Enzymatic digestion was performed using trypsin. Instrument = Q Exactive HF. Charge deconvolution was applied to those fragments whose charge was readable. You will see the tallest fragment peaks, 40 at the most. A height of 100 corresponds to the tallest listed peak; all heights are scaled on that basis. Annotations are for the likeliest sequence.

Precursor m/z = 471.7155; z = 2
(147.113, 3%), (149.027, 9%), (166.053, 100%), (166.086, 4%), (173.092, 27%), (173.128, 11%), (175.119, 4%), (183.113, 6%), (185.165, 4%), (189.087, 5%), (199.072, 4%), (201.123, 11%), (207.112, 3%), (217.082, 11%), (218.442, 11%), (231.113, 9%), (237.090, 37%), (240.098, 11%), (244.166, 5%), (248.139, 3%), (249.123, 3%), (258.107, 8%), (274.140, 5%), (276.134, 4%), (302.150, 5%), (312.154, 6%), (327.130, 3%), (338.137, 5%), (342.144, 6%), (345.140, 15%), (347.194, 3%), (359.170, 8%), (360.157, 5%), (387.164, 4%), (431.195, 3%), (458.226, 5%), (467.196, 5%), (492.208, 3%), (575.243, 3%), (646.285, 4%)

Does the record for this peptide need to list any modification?
Yes (oxidation on M8).

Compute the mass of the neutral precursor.
The neutral mass is 941.416 Da, from (m/z − 1.00728) × 2.

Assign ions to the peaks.
166.05	y1
237.09	y2
338.14	y3
201.12	b2
458.23	b4
173.09	y2-CH4SO
274.14	y3-CH4SO
467.20	y4-H2O
183.11	b2-H2O
312.15	b3-H2O
173.13	a2
189.09	int(SE-CO)
199.07	int(SE-H2O)
217.08	int(SE)
231.11	int(FT-H2O)
240.10	int(EQ-H2O)
248.14	int(QF-CO)
249.12	int(FT)
258.11	int(EQ)
276.13	int(QF)
327.13	int(SEQ-H2O)
345.14	int(SEQ)
492.21	int(SEQF)

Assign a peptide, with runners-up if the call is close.
ISEQFTAM[Oxidation] (confident)

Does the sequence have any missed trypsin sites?
Zero.

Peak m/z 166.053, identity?
m/z 166.053 is labelled y1, which refers to the last residue (M), charge 1+.

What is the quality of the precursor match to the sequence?
Calculation gives m/z 471.7155, hence an error of 0.0 ppm.

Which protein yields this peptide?
Tubulin beta-3 chain (TUBB3, Q13509), residues 381 to 388; it is shared, with other genes numbering 5.